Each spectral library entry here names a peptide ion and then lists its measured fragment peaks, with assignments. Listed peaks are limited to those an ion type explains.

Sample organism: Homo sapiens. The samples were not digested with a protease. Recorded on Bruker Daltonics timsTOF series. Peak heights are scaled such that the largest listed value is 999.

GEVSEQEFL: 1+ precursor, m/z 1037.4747
[258.105,60] "internal-EQ"
[345.134,151] "internal-SEQ"
[387.141,151] "internal-EQE"
[388.138,71] "internal-EQE 13C"
[405.174,282] "internal-QEF"
[444.201,96] "internal-VSEQ"
[474.177,311] "internal-SEQE"
[484.201,197] "b5-H2O"
[502.208,151] "b5"
[518.253,273] "y4-H2O"
[536.262,270] "y4"
[612.261,188] "b6-H2O"
[613.244,60] "b6-NH3"
[630.269,394] "b6"
[648.278,69] "y5-NH3"
[731.317,184] "a7"
[735.322,96] "y6-NH3"
[741.300,450] "b7-H2O"
[752.337,119] "y6"
[759.310,999] "b7"
[851.409,72] "y7"
[888.367,232] "b8-H2O"
[906.375,565] "b8"
[1020.454,55] "precursor-NH3"
Est. probability: 99%

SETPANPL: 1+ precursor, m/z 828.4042
[229.152,68] "y2"
[283.135,477] "internal-PAN"
[318.124,72] "b3"
[343.190,120] "y3"
[384.182,197] "internal-TPAN"
[468.195,278] "b5-H2O"
[486.218,281] "b5"
[494.258,161] "y5-NH3"
[511.279,999] "y5"
[582.246,833] "b6-H2O"
[583.235,409] "b6-NH3"
[600.257,670] "b6"
[612.331,396] "y6"
[679.300,50] "b7-H2O"
[680.278,108] "b7-NH3"
[697.298,75] "b7"
[810.391,186] "precursor-H2O"
[811.383,82] "precursor-NH3"
Est. probability: 99%

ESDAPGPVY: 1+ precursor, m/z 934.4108
[351.199,61] "internal-PGPV"
[403.142,38] "b4"
[500.194,21] "b5"
[532.271,999] "y5"
[539.199,125] "b6-H2O"
[603.308,107] "y6"
[735.322,21] "b8-H2O"
[753.334,112] "b8"
[916.394,47] "precursor-H2O"
Est. probability: 99%

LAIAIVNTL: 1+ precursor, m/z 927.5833
[256.159,98] "internal-AIA"
[284.197,79] "internal-AIV"
[298.207,209] "b3"
[315.160,64] "internal-VNT"
[329.177,147] "y3-H2O"
[341.250,223] "a4"
[369.249,999] "b4"
[397.274,174] "internal-IAIV"
[428.241,64] "y4-H2O"
[429.226,89] "y4-NH3"
[482.328,340] "b5"
[541.324,56] "y5-H2O"
[542.324,176] "y5-NH3"
[553.400,60] "a6"
[559.345,81] "y5"
[581.398,320] "b6"
[612.361,87] "y6-H2O"
[613.348,245] "y6-NH3"
[678.401,57] "b7-NH3"
[695.440,145] "b7"
[778.469,54] "b8-H2O"
[796.486,94] "b8"
[910.563,203] "precursor-NH3"
Est. probability: 99%

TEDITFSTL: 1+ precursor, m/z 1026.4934
[336.149,314] "internal-TFS"
[346.120,484] "b3"
[459.205,999] "b4"
[532.259,321] "a5"
[542.241,777] "b5-H2O"
[560.249,812] "b5"
[568.289,341] "y5"
[679.319,210] "a6"
[689.308,794] "b6-H2O"
[707.327,630] "b6"
[766.343,218] "a7"
[776.341,637] "b7-H2O"
[794.360,758] "b7"
[877.379,418] "b8-H2O"
[1008.461,218] "precursor-H2O"
Est. probability: 99%